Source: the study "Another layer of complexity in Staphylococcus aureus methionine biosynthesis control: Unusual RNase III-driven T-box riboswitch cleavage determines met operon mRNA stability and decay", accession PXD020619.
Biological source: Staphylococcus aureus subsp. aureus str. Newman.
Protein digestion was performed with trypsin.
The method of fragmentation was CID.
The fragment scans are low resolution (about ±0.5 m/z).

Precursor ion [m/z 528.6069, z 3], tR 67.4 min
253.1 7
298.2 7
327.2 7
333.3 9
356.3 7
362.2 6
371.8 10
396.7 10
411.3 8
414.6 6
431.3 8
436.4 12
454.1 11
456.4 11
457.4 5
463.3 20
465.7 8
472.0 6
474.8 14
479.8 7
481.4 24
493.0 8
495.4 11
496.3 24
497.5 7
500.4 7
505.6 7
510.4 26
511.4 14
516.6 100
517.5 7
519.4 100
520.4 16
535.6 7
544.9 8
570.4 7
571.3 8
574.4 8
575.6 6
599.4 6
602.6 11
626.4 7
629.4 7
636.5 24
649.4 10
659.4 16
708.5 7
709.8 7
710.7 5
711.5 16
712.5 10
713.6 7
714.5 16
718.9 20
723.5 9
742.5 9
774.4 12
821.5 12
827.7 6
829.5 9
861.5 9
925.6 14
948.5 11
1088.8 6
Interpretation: (cam)-IRPVISSDYYGKE, leaning, 65% / anything else, doubtful, 35%
Precursor neutral mass: 1582.799 Da
Peak assignments: 327.2: b2, 333.3: y3, 362.2: b6 2+, 431.3: y7 2+, 463.3: b8 2+, 474.8: y8 2+, 495.4: a4, 496.3: y4, 497.5: y4 isotope, 544.9: b9 2+, 626.4: b10 2+, 629.4: y11 2+, 636.5: b5, 659.4: y5, 718.9: b12 2+, 723.5: b6, 774.4: y6, 861.5: y7, 925.6: b8, 948.5: y8, 1088.8: b9